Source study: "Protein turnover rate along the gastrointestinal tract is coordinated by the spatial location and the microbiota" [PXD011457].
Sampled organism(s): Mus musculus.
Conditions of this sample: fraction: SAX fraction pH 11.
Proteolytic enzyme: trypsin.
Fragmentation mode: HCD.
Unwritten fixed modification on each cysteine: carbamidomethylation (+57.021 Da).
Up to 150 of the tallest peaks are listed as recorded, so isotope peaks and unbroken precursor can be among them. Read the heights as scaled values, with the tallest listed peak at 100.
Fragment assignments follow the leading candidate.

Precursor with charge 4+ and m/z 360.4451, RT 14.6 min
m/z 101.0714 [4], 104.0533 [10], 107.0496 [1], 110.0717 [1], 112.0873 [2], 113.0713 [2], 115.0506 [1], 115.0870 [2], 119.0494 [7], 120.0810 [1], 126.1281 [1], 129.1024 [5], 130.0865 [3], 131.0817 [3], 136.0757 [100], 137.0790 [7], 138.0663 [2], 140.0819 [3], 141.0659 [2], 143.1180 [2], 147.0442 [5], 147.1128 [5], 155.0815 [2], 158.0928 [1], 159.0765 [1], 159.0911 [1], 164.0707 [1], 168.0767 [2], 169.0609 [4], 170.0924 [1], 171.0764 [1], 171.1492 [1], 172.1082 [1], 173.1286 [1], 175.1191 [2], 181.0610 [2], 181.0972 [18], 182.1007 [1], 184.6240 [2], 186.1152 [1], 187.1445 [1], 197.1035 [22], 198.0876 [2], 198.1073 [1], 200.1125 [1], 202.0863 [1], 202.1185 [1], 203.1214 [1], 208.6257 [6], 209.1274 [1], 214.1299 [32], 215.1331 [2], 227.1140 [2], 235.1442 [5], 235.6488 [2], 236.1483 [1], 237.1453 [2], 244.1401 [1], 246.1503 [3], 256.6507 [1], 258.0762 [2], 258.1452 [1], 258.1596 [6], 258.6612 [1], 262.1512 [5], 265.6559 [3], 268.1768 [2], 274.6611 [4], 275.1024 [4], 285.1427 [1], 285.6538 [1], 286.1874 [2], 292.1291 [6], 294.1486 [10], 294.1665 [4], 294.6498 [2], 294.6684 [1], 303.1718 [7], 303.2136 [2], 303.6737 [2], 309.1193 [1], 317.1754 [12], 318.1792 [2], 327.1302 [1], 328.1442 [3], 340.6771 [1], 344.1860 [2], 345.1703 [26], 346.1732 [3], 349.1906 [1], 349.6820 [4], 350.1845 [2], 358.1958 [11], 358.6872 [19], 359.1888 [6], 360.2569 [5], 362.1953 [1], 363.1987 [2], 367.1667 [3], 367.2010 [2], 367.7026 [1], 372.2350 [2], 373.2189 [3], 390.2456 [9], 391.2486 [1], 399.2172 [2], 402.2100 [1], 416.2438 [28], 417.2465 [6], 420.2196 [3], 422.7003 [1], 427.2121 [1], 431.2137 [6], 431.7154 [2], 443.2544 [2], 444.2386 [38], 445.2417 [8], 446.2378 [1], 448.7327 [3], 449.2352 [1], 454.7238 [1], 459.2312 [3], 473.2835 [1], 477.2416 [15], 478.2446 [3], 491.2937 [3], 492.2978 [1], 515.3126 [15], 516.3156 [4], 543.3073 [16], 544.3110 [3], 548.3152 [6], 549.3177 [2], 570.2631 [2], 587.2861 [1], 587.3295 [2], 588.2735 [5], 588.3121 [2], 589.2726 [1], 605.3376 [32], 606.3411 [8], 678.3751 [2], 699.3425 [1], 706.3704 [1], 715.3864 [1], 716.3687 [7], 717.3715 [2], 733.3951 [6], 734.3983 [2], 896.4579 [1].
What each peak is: immonium Q at 101.0714 | immonium M at 104.0533 | immonium R-NH3 at 112.0873 | internal GG at 115.0506 | y(1)-H2O at 129.1024 | y(1)-NH3 at 130.0865 | internal GT-CO at 131.0817 | immonium Y at 136.0757 | immonium Y M+1 at 137.0790 | internal GT-H2O at 141.0659 | y(1) at 147.1128 | internal GT at 159.0765 | b(2)-NH3 at 197.1035 | b(2)-NH3 M+1 at 198.1073 | b(2) at 214.1299 | b(2) M+1 at 215.1331 | y(4)-H2O^2 at 237.1453 | internal SR at 244.1401 | y(4)^2 at 246.1503 | y(5)-H2O^2 at 265.6559 | y(5)^2 at 274.6611 | y(2)-NH3 at 286.1874 | internal YQ at 292.1291 | y(6)-H2O^2 at 294.1665 | y(6)-H2O^2 M+1 at 294.6684 | y(6)^2 at 303.1718 | y(2) at 303.2136 | y(6)^2 M+1 at 303.6737 | a(3) at 317.1754 | a(3) M+1 at 318.1792 | b(3)-NH3 at 328.1442 | b(3) at 345.1703 | b(3) M+1 at 346.1732 | y(7)-H2O^2 at 358.1958 | y(7)-NH3^2 at 358.6872 | y(7)-NH3^2 M+1 at 359.1888 | y(7)^2 at 367.2010 | y(7)^2 M+1 at 367.7026 | y(3)-H2O at 372.2350 | y(3)-NH3 at 373.2189 | y(3) at 390.2456 | y(3) M+1 at 391.2486 | internal GTSR at 402.2100 | a(4) at 416.2438 | a(4) M+1 at 417.2465 | b(4)-NH3 at 427.2121 | b(4) at 444.2386 | b(4) M+1 at 445.2417 | y(8)^2 at 448.7327 | y(8)^2 M+1 at 449.2352 | y(4)-H2O at 473.2835 | y(4) at 491.2937 | y(4) M+1 at 492.2978 | a(5) at 515.3126 | a(5) M+1 at 516.3156 | b(5) at 543.3073 | b(5) M+1 at 544.3110 | y(5) at 548.3152 | y(5) M+1 at 549.3177 | y(6)-H2O at 587.3295 | y(6)-NH3 at 588.3121 | y(6) at 605.3376 | y(6) M+1 at 606.3411 | a(6) at 678.3751 | b(6) at 706.3704 | y(7)-H2O at 715.3864 | y(7)-NH3 at 716.3687 | y(7)-NH3 M+1 at 717.3715 | y(7) at 733.3951 | y(7) M+1 at 734.3983 | y(8) at 896.4579
First choice: GRMVVYQGGTSRK
Certainty: 0.99
Mods: none
Theoretical neutral mass: 1437.7511 Da
Precursor mass error: +0.2 ppm
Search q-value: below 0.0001
Taxon: Mus musculus
Residues the ladder does not order: G1-R2